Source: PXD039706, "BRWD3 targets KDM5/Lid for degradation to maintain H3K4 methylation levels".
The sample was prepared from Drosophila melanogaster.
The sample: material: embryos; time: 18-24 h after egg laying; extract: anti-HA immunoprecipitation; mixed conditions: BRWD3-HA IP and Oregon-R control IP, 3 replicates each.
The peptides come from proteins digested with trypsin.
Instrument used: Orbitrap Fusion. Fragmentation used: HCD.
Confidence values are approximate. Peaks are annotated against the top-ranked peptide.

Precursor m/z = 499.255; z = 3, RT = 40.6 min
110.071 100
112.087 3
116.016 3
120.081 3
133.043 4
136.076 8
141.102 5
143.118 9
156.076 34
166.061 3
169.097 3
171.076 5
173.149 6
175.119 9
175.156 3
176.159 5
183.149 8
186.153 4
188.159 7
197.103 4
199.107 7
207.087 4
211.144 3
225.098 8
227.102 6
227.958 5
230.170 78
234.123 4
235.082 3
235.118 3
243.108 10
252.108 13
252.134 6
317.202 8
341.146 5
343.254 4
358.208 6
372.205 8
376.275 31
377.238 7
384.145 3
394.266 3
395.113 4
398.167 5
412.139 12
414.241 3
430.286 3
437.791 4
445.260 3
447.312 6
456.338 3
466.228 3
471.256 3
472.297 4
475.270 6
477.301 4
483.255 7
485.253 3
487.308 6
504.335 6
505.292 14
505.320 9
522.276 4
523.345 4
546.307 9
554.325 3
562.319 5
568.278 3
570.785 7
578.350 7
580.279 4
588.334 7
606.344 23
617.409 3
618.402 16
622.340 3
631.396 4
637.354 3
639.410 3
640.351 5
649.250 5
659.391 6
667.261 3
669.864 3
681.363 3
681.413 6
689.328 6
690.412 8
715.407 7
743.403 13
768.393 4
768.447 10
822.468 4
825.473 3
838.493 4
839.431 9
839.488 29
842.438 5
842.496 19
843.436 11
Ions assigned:
156.076 y1
243.108 y2
377.238 b1
505.292 b2
606.344 b3
743.403 b4
372.205 b4 2+
485.253 b6 2+
570.785 b8 2+
225.098 y2-H2O
588.334 b3-H2O
477.301 a2
578.350 a3
715.407 a4
341.146 PEN internal
398.167 PENG internal
110.071 H immonium
120.081 F immonium
230.170 whole tag
Sequence: [TMT6plex]-FQTHPENGLSH (prob. 0.99)
Modified residues: a TMT 6/10/11-plex tag on the N-terminus
Elemental formula: C63[13C]4H99N18[15N]O20
Share of listed intensity explained: 41%
Cleavage: one end was not made by the enzyme
Residues whose order the peaks leave open: P5-E6, N7-G8